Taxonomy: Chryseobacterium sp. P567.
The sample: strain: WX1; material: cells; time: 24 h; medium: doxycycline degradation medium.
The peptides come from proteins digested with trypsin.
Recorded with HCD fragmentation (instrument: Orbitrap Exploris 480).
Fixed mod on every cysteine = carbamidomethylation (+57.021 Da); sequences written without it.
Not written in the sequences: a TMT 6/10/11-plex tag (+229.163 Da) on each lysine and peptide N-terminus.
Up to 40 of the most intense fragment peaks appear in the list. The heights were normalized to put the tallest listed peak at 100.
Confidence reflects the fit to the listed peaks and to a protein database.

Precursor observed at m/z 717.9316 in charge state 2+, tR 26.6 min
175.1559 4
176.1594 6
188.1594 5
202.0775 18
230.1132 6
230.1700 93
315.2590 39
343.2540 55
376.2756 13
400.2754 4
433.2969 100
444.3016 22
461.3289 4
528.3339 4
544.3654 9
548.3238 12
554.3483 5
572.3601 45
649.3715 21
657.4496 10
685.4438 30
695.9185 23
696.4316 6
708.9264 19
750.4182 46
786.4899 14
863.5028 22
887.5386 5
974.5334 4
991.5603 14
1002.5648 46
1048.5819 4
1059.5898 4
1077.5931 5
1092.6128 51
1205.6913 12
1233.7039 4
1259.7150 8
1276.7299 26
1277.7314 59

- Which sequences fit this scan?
  ITQITTDGK [almost certain, 99%]

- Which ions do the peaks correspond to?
  376.2756 [y1+], 433.2969 [y2+], 548.3238 [y3+], 649.3715 [y4+], 750.4182 [y5+], 863.5028 [y6+], 991.5603 [y7+], 1092.6128 [y8+], 343.2540 [b1+], 444.3016 [b2+], 572.3601 [b3+], 685.4438 [b4+], 786.4899 [b5+], 887.5386 [b6+], 1002.5648 [b7+], 1059.5898 [b8+], 974.5334 [y7-NH3+], 554.3483 [b3-H2O+], 315.2590 [a1+], 544.3654 [a3+], 657.4496 [a4+], 708.9264 [p-H2O++], 230.1132 [internal TQ], 230.1700 [cleaved tag]

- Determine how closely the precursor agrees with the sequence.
  Error in ppm: -0.6 (calculated m/z 717.9320).

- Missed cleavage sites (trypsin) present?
  Missed cleavages: none.